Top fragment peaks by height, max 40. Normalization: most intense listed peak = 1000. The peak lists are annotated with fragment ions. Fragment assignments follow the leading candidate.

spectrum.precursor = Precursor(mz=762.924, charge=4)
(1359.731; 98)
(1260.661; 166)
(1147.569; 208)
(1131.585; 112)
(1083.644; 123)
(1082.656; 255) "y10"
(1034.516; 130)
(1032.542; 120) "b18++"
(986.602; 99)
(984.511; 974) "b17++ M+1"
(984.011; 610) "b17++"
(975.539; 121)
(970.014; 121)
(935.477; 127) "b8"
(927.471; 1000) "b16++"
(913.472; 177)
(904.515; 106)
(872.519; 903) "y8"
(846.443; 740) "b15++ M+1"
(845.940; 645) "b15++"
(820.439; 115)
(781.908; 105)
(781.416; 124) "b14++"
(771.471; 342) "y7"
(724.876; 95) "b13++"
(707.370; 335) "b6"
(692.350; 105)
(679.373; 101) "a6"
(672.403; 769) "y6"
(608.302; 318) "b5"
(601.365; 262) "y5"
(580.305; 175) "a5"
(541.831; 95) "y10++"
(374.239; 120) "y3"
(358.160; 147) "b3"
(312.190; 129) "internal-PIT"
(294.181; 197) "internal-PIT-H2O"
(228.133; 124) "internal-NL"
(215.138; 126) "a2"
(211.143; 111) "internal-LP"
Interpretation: LEDLHVLDVSGNRLEYLPITVANLNLK (prob. 99%)
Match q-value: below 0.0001 | Source protein: SCRIB (MEDL_5101, A0A8S3Q6B9) | Protein positions: 282-308 | Neutral mass: 3047.667 Da

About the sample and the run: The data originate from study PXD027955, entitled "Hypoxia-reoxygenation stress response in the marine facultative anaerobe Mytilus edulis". The sample was sourced from Mytilus edulis. Sample details: material: digestive gland mitochondria; extract: phosphoprotein enrichment; treatment: normoxic control. Enzyme: trypsin. These spectra were measured on Q Exactive.